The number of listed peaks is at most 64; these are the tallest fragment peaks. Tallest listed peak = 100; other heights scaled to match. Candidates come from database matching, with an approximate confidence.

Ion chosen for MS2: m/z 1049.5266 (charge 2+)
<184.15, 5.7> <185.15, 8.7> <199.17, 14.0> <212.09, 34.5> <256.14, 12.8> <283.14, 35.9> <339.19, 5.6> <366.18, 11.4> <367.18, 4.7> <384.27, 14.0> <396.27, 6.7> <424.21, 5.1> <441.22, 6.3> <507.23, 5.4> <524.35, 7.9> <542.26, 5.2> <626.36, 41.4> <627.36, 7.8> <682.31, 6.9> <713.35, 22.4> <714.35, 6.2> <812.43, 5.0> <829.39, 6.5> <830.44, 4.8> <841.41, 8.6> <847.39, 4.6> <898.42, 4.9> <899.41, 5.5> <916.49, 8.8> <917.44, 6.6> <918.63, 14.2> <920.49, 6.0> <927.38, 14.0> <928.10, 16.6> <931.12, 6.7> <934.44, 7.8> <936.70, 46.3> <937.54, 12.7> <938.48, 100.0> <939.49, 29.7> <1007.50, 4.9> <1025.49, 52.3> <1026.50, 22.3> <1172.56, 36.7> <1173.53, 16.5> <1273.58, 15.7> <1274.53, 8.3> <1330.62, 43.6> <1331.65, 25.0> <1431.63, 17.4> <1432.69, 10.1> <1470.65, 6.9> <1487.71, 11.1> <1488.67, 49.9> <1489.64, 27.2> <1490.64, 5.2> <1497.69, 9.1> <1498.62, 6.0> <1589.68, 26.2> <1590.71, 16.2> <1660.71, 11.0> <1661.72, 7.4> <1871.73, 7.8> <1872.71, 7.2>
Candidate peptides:
1. LIPNATGTGTFSPGASPGSEAR[+10.0083] | 99%
Mods: a heavy SILAC label on R22
Monoisotopic mass: 2097.0366 Da
Explained intensity: 72%
Cleavages seen: 15 of 21
From protein: Serine/threonine-protein kinase N1 (PKN1, Q16512)
Organism: Homo sapiens
Measured neutral mass: 2097.039 Da
Stretches of unproven order: P3-N4, G14-A15, P17-E20
Annotated peaks:
* 185.15 = y1
* 256.14 = y2
* 626.36 = y6
* 713.35 = y7
* 841.41 = y9
* 938.48 = y10
* 1025.49 = y11
* 1172.56 = y12
* 1273.58 = y13
* 1330.62 = y14
* 1431.63 = y15
* 1488.67 = y16
* 1589.68 = y17
* 1660.71 = y18
* 1871.73 = y20
* 936.70 = y20^2+
* 920.49 = y10-H2O
* 1007.50 = y11-H2O
* 1470.65 = y16-H2O
* 927.38 = y20-H2O^2+
* 199.17 = a2
* 898.42 = a10
* 627.36 = y6 13C
* 714.35 = y7 13C
* 939.49 = y10 13C
* 1026.50 = y11 13C
* 1173.53 = y12 13C
* 1274.53 = y13 13C
* 1331.65 = y14 13C
* 1432.69 = y15 13C
* 1489.64 = y16 13C
* 1590.71 = y17 13C
* 1661.72 = y18 13C
* 1872.71 = y20 13C

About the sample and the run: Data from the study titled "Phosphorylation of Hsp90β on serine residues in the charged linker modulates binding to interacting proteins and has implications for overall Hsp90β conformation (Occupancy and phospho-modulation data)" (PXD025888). organism=Homo sapiens. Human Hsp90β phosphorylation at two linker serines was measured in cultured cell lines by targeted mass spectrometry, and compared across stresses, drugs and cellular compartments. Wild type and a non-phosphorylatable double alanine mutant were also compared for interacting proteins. The data come from Orbitrap Fusion. Expect fragment mass errors of up to 0.5 m/z.